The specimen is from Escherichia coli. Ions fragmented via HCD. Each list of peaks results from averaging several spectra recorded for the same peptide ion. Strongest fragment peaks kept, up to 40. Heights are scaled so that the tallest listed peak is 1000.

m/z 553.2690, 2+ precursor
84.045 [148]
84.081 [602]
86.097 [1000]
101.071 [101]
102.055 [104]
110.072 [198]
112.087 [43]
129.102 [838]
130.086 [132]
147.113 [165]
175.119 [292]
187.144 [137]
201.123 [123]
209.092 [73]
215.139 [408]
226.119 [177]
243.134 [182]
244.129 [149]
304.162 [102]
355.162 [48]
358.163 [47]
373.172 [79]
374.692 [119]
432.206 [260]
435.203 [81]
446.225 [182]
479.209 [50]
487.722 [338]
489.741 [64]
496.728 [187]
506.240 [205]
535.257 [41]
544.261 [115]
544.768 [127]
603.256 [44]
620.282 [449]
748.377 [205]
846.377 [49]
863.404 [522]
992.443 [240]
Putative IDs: {"IEDKNAMER": "99%"}
Modifications: none | Molecular formula: C44H76N14O17S | Protein: Uncharacterized protein YciO (yciO, P0AFR4) | Protein's organism: Escherichia coli | Order not shown by the fragments: none
Annotated peaks:
84.045 [148] = immonium E-18
84.081 [602] = immonium K-17
86.097 [1000] = immonium L/I
101.071 [101] = unknown
102.055 [104] = immonium E
110.072 [198] = unknown
112.087 [43] = immonium R-17
129.102 [838] = unknown
130.086 [132] = unknown
147.113 [165] = unknown
175.119 [292] = y1
187.144 [137] = unknown
201.123 [123] = unknown
209.092 [73] = unknown
215.139 [408] = a2
226.119 [177] = unknown
243.134 [182] = b2
244.129 [149] = internal-DK
304.162 [102] = y2
355.162 [48] = internal-EDK-18
358.163 [47] = b3
373.172 [79] = internal-EDK
374.692 [119] = y6^2+
432.206 [260] = y7^2+
435.203 [81] = y3
446.225 [182] = unknown
479.209 [50] = unknown
487.722 [338] = y8-18^2+
489.741 [64] = unknown
496.728 [187] = y8^2+
506.240 [205] = y4
535.257 [41] = unknown
544.261 [115] = precursor-18^2+
544.768 [127] = precursor-18^2+ M+1
603.256 [44] = y5-17
620.282 [449] = y5
748.377 [205] = y6
846.377 [49] = y7-17
863.404 [522] = y7
992.443 [240] = y8